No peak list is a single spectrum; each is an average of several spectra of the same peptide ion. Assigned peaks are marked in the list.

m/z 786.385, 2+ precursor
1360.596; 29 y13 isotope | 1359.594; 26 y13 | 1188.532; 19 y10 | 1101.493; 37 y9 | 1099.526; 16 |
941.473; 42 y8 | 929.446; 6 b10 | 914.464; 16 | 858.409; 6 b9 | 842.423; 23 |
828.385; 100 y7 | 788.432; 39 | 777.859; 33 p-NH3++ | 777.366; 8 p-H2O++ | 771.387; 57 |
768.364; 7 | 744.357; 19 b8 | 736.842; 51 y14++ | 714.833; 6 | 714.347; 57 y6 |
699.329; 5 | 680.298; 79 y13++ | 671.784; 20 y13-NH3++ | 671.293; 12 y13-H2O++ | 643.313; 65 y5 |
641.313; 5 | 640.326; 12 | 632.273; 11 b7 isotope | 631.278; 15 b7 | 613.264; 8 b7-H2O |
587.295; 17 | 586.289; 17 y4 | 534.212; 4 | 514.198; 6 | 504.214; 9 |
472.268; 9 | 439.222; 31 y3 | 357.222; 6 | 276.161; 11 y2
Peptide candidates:
- VLGGGSC[Carbamidomethyl]INAGFYTR (0.99)
Modified residues: carbamidomethylation on C7
Formula: C68H106N20O21S
Theoretical neutral mass: 1570.7562 Da
Intensity explained: 75%
Backbone bonds with an ion: 11 of 14

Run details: The sample is from Zea mays. Tandem mass spectra were obtained by CID.